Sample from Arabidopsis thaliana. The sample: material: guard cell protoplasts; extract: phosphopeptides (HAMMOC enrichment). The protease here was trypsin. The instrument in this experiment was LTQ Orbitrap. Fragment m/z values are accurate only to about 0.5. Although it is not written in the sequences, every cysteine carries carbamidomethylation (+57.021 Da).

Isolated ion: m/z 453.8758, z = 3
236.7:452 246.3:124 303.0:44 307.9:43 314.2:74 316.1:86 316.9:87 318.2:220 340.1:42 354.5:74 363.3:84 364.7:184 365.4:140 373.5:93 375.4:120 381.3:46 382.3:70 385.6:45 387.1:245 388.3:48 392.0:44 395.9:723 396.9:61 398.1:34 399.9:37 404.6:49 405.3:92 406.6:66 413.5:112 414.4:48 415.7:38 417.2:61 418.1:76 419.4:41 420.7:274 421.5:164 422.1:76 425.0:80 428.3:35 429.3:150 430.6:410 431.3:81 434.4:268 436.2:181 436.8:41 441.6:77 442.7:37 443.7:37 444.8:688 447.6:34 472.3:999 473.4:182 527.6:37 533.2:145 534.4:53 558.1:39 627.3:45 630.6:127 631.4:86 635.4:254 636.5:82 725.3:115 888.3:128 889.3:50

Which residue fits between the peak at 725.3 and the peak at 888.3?
Spacing 163.0 -> tyrosine (Y), residue mass 163.1.

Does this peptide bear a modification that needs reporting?
Yes, the following: phosphorylation on S3.

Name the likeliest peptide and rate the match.
VKS(ph)MAQYPEAR [99%]

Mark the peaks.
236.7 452 y4^2+
246.3 124 y2
303.0 44 n/a
307.9 43 n/a
314.2 74 b6-H3PO4^2+
316.1 86 n/a
316.9 87 n/a
318.2 220 y5^2+
340.1 42 n/a
354.5 74 n/a
363.3 84 b6^2+
364.7 184 n/a
365.4 140 n/a
373.5 93 n/a
375.4 120 y3
381.3 46 n/a
382.3 70 y6^2+
385.6 45 n/a
387.1 245 n/a
388.3 48 n/a
392.0 44 n/a
395.9 723 b7-H3PO4^2+
396.9 61 n/a
398.1 34 n/a
399.9 37 n/a
404.6 49 n/a
405.3 92 n/a
406.6 66 n/a
413.5 112 n/a
414.4 48 n/a
415.7 38 n/a
417.2 61 n/a
418.1 76 n/a
419.4 41 n/a
420.7 274 n/a
421.5 164 n/a
422.1 76 n/a
425.0 80 n/a
428.3 35 b4-H3PO4
429.3 150 n/a
430.6 410 n/a
431.3 81 n/a
434.4 268 n/a
436.2 181 n/a
436.8 41 n/a
441.6 77 n/a
442.7 37 n/a
443.7 37 n/a
444.8 688 b7^2+
447.6 34 n/a
472.3 999 y4
473.4 182 y4 iso1
527.6 37 n/a
533.2 145 n/a
534.4 53 n/a
558.1 39 n/a
627.3 45 n/a
630.6 127 n/a
631.4 86 n/a
635.4 254 y5
636.5 82 y5 iso1
725.3 115 b6
888.3 128 b7
889.3 50 b7 iso1